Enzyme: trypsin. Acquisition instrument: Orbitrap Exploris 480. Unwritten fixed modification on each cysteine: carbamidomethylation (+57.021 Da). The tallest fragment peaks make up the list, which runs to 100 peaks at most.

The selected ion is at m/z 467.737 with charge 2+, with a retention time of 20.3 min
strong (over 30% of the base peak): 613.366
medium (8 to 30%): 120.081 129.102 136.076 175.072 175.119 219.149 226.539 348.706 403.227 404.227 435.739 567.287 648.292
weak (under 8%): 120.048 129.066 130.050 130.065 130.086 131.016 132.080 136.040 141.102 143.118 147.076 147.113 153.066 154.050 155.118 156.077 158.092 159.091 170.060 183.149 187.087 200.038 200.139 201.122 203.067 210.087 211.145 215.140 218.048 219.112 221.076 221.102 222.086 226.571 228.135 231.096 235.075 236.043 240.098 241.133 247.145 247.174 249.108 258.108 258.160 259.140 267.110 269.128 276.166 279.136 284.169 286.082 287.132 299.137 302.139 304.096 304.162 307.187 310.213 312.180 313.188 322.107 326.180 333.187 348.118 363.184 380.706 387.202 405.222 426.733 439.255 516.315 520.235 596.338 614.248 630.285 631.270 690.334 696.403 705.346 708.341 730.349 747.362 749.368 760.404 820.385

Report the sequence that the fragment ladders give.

Precursor record: m/z 467.737 | charge 2+ | neutral mass 933.459 Da.

y ladder, read from the C-terminal end, beginning with water plus a proton (19.018):
y1 175.119: +156.101 = R
y2 304.162: +129.043 = E
y3 403.227: +99.065 = V
y4 516.315: +113.088 = L/I
y5 613.366: +97.051 = P
y6 760.404: +147.038 = M(+15.99)
MH+ minus the last y ion: 174.06 = a mass that would fit S + S

From the N-terminus, the b series, with one proton (1.007) as its origin:
b2 175.072: +174.065 = a mass that would fit S + S
b3 322.107: +147.035 = M(+15.99)

Partial sequence: [174.065]M[Oxidation]PLVER. L is written for L/I.

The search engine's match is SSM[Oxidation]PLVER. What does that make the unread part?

SS weighs 174.064, for the gap of 174.065.
Whole peptide: calculated 933.459 Da, measured 933.459.

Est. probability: 99%
Ion assignments: 147.076 [a2], 158.092 [y1-NH3], 175.072 [b2], 175.119 [y1], 258.108 [b3-CH4SO], 287.132 [y2-NH3], 304.096 [b3-H2O], 304.162 [y2], 307.187 [y5^2], 310.213 [int PLV], 322.107 [b3], 348.706 [y6-CH4SO^2], 380.706 [y6^2], 403.227 [y3], 435.739 [parent-CH4SO^2], 439.255 [int PLVE], 516.315 [y4], 596.338 [y5-NH3], 613.366 [y5], 696.403 [y6-CH4SO], 760.404 [y6]